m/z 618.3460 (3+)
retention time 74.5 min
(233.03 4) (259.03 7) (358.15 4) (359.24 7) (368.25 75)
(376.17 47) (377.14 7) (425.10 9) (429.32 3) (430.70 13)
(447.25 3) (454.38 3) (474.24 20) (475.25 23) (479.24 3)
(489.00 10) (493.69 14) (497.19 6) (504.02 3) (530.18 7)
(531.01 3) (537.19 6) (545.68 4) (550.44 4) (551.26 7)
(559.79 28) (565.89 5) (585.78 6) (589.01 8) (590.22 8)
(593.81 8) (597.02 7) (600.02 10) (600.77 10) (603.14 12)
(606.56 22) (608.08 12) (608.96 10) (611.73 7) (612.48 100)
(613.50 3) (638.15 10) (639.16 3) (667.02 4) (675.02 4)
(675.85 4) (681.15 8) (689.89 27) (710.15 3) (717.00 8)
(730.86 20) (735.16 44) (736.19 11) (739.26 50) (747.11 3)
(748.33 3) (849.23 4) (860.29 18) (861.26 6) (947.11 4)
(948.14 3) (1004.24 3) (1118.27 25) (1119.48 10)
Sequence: (+229.16)-MDITGLSGNPYVK(+229.16), very strong
Chemical formula: C77[13C]8H139N17[15N]2O24S; Calculated mass: 1852.0170 Da; Error: -0.5 ppm; Share of listed intensity explained: 66%; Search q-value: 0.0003; Organism: Mus musculus; Precursor neutral mass: 1852.016 Da; Order taken from the database: M1-I3, T4-G5
Fragment assignments: y4++ = 368.25; y1+ = 376.17; y1+ isotope = 377.14; y5++ = 425.10; b6++ = 430.70; b7++ = 474.24; y2+ = 475.25; b8-H2O++ = 493.69; y7++ = 497.19; b9++ = 559.79; b3+ = 589.01; b10++ = 608.08; parent-H2O+++ = 612.48; y3+ = 638.15; y3+ isotope = 639.16; y4+ = 735.16; y4+ isotope = 736.19; b12++ = 739.26; b5+ = 747.11; y5+ = 849.23; b6+ = 860.29; b6+ isotope = 861.26; b8+ = 1004.24; b9+ = 1118.27

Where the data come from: In terms of species, the sample is from Mus musculus. Protease used: trypsin. Frag. method: CID. Expect fragment mass errors of up to 0.5 m/z.